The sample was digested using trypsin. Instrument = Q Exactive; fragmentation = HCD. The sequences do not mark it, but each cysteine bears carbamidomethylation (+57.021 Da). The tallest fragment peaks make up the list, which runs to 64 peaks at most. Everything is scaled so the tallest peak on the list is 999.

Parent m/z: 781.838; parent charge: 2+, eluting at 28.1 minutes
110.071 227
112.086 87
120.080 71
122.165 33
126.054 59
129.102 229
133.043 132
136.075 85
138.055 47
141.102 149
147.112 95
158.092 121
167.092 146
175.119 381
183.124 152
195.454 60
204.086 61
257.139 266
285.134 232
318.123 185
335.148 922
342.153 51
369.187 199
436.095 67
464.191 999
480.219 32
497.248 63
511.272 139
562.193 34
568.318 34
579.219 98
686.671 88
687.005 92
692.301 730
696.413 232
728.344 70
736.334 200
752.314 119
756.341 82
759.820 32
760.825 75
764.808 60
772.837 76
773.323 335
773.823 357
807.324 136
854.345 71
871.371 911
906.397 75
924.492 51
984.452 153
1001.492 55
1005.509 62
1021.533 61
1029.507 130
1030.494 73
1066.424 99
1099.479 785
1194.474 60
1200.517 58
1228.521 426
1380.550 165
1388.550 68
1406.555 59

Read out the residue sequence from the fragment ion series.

The precursor sits at m/z 781.838 with charge 2+, so the neutral mass is 1561.661 Da.

y series, reading in from the C-terminus, initial value water plus a proton (19.018):
y1 175.119: +156.101 = R
y2 335.148: +160.029 = C(+57.02)
y3 464.191: +129.043 = E
y4 579.219: +115.028 = D
y5 692.301: +113.082 = L/I
y6 807.324: +115.023 = D
y7 906.397: +99.073 = V
y8 1066.424: +160.027 = C(+57.02)
y9 1194.474: +128.050 = Q
y ion 1380.550: +186.076 = maybe W, or A + D, or E + G; order not shown
How far from the last y ion to MH+? 182.12 = R with the terminal +26.02

Start at 1.007 (a proton) and follow the b series from the N-terminus:
b1 183.124: +182.117 = R with the terminal +26.02
b ion 369.187: +186.063 = maybe W, or A + D, or E + G; order not shown
b ion 497.248: +128.061 = Q
b ion 756.341: +259.093 = maybe C(+57.02) + V, or M + Q; order not shown
b ion 871.371: +115.030 = D
b ion 984.452: +113.081 = L/I
b ion 1099.479: +115.027 = D
b ion 1228.521: +129.042 = E
b ion 1388.550: +160.029 = C(+57.02)
Last b ion to whole peptide (MH+, less water): 156.11 = R

Partial sequence: (+26.02)-R<gap 186.063>QCVDLDECR. Mass does not tell L from I, so L stands for either.

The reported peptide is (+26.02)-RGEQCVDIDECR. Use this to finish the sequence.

- GE: calculated 186.064, observed 186.063
Total: 1561.661 Da calculated, 1561.661 Da from the precursor.

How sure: 0.85
Peak assignments: 112.086 [Imm-R-NH3], 133.043 [Imm-C(cam)], 158.092 [y1-NH3], 175.119 [y1], 183.124 [b1], 318.123 [y2-NH3], 335.148 [y2], 369.187 [b3], 464.191 [y3], 480.219 [b4-NH3], 497.248 [b4], 562.193 [y4-NH3], 579.219 [y4], 692.301 [y5], 728.344 [a6], 756.341 [b6], 772.837 [prec-H2O++], 773.323 [prec-NH3++], 773.823 [prec-NH3++ iso1], 807.324 [y6], 854.345 [b7-NH3], 871.371 [b7], 906.397 [y7], 984.452 [b8], 1066.424 [y8], 1099.479 [b9], 1194.474 [y9], 1228.521 [b10], 1380.550 [y11], 1388.550 [b11]